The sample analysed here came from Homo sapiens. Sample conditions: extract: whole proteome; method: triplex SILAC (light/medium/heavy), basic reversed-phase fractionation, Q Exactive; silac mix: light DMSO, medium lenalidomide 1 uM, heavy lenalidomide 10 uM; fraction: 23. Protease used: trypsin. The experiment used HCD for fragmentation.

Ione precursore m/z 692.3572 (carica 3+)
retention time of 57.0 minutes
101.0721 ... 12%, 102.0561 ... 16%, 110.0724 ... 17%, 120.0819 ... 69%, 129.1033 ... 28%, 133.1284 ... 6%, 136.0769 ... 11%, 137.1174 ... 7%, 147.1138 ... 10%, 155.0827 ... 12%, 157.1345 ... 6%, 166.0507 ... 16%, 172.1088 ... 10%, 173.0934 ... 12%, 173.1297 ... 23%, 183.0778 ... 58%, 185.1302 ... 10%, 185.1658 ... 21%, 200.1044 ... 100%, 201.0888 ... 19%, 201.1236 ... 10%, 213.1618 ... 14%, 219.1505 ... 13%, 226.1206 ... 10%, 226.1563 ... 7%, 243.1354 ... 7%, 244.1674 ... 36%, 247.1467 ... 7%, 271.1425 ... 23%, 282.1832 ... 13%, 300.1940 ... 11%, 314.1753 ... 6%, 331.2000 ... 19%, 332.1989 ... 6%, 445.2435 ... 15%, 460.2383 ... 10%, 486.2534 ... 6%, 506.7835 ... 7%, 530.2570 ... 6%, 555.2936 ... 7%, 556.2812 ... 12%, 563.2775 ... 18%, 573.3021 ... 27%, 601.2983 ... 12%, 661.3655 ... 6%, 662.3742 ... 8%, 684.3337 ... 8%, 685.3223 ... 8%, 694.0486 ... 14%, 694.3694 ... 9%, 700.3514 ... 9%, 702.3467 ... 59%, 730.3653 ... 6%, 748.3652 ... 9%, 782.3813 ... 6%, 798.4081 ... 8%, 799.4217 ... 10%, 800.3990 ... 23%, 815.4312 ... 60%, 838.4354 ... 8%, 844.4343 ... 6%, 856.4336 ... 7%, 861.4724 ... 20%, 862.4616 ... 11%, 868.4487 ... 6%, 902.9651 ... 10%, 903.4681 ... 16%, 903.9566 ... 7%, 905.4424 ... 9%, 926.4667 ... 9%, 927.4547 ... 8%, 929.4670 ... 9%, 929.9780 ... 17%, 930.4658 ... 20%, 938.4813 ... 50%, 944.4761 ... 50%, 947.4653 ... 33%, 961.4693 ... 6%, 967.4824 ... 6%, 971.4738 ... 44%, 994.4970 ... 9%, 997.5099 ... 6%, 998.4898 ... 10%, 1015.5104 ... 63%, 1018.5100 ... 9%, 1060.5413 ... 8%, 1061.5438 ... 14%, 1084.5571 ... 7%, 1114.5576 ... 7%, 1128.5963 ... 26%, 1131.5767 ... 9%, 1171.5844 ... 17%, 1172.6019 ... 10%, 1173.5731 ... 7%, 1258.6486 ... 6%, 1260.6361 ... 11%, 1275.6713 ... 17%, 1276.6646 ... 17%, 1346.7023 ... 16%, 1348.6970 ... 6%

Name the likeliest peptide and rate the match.
AQAESNKAFLAELEQNSPK
How sure: near certain, 99%

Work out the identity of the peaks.
y1+	147.1138
y2+	244.1674
y3+	331.2000
y4+	445.2435
y5+	573.3021
y6+	702.3467
y7+	815.4312
y8+	944.4761
y9+	1015.5104
y10+	1128.5963
y11+	1275.6713
y12+	1346.7023
y15++	838.4354
y16++	902.9651
y17++	938.4813
b2+	200.1044
b3+	271.1425
b8+	800.3990
b9+	947.4653
b10+	1060.5413
b11+	1131.5767
b12+	1260.6361
y1-H2O+	129.1033
y2-H2O+	226.1563
y3-NH3+	314.1753
y5-H2O+	555.2936
y5-NH3+	556.2812
y6-H2O+	684.3337
y6-NH3+	685.3223
y7-NH3+	798.4081
y8-H2O+	926.4667
y8-NH3+	927.4547
y9-H2O+	997.5099
y9-NH3+	998.4898
y11-NH3+	1258.6486
y17-NH3++	929.9780
b2-NH3+	183.0778
b8-H2O+	782.3813
b11-NH3+	1114.5576
a2+	172.1088
int LA-CO	157.1345
int AE-CO	173.0934
int LA	185.1302
int AE	201.0888
int EL	243.1354
int AFL	332.1989
immonium Q	101.0721
immonium E	102.0561
immonium F	120.0819
y16++ isotope	903.4681
y11+ isotope	1276.6646

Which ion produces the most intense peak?
m/z: 200.1044 | Ion: b2+ | Description: the first 2 residues (AQ), charge 1+